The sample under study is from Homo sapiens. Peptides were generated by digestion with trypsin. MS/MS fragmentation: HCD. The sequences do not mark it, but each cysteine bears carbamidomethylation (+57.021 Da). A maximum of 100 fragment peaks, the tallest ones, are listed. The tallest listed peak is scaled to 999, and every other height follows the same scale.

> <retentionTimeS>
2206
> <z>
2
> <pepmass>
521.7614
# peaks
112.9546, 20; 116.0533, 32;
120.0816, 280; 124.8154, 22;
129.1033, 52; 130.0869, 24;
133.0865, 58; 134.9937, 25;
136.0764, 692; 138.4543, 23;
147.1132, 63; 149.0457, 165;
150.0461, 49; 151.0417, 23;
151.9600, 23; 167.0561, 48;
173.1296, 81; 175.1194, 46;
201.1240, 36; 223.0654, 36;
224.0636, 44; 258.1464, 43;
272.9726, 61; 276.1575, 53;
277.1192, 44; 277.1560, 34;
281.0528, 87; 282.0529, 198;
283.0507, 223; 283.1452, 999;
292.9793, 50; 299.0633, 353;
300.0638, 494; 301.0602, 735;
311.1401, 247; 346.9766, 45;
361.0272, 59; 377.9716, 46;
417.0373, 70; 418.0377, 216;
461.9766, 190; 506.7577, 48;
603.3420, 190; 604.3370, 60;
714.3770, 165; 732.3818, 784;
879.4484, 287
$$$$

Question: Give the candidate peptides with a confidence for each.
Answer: YFQ(deam)VEVEK
Probability: 99%
Close rivals: n/a

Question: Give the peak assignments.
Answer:
mz,ion
120.0816,F immonium
129.1033,y1-H2O
130.0869,y1-NH3
136.0764,Y immonium
147.1132,y1
258.1464,y2-H2O
276.1575,y2
277.1192,internal FQ(deam)
283.1452,a2
311.1401,b2
603.3420,y5
714.3770,y6-H2O
732.3818,y6
879.4484,y7

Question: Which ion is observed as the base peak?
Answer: m/z 283.1452 is labelled a2, which refers to the first 2 residues (YF), charge 1+, minus CO.

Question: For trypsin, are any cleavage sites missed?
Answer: No missed cleavages.

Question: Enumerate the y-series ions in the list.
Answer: y1, y2, y5, y6 and y7.

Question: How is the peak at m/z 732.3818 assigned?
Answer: The peak at m/z 732.3818 is y6: the last 6 residues (QVEVEK), charge 1+.